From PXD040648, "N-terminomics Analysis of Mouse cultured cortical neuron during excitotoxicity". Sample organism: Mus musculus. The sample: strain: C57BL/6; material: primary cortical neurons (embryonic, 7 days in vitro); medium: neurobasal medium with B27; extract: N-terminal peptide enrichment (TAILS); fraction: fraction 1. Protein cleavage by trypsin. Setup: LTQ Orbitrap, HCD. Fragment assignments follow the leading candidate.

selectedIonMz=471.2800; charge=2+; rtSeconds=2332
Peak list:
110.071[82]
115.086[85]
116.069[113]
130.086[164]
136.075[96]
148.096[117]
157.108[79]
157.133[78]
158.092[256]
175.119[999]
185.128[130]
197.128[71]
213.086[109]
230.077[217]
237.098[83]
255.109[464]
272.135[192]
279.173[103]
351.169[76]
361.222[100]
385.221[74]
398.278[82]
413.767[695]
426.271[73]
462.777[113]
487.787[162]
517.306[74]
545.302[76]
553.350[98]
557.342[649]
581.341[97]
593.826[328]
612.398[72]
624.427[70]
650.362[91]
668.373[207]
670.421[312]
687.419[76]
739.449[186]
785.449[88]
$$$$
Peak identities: y1 +R = 175.119, y3 +SV = 361.222, y5 +PV = 557.342, y5 2+ = 279.173, y6 +L = 670.421, y7 2+ +R = 413.767, b2 +DR = 272.135, b3 +L = 385.221, b5 +PV = 581.341, b6 +S = 668.373, y1-H2O = 157.108, y1-NH3 = 158.092, b2-NH3 = 255.109, b6-H2O = 650.362, a5 = 553.350, int(PV) = 197.128
Rank 1: DRLPVSVR (near certain)
Modifications: none; Chemical formula: C40H72N14O12; Monoisotopic mass: 940.5454 Da; Mass error: +0.0 ppm; Backbone bonds with an ion: 6 of 7; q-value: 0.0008; Measured neutral mass: 940.545 Da